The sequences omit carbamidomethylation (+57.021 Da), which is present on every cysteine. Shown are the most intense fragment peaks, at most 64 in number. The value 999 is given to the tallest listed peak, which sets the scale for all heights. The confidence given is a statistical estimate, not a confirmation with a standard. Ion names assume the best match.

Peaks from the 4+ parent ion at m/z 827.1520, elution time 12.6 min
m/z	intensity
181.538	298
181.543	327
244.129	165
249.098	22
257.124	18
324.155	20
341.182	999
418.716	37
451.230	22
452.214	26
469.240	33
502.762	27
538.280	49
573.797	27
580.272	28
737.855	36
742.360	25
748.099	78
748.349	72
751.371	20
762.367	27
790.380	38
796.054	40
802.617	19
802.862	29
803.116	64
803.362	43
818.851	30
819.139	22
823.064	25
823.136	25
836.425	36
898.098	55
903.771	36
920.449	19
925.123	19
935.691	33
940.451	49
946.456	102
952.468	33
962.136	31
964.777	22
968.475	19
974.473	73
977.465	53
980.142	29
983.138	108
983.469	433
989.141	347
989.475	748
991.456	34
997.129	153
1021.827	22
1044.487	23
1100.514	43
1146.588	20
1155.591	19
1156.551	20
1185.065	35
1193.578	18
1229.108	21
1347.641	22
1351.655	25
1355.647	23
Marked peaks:
244.13 → y2
341.18 → y3
469.24 → y4
920.45 → y8
977.47 → y9
1193.58 → b22^2
796.05 → b22^3
903.77 → b25^3
946.46 → b26^3
989.14 → b27^3
324.16 → y3-NH3
451.23 → y4-H2O
452.21 → y4-NH3
580.27 → y5-NH3
249.10 → b2-NH3
1185.07 → b22-NH3^2
257.12 → int QQ
989.48 → b27^3 M+1
Assignment: QHQDM(ox)PAPRPPGPRPAPPQQEGPPEQQPPQ
Match confidence: 0.60

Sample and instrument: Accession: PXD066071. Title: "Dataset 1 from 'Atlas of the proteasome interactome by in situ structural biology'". The sample material stems from Homo sapiens. Experimental condition: treatment: in situ SDA crosslinking with UV; fraction: SEC fraction 5. Proteolysis was carried out with trypsin. The mass spectrometer was Orbitrap Eclipse.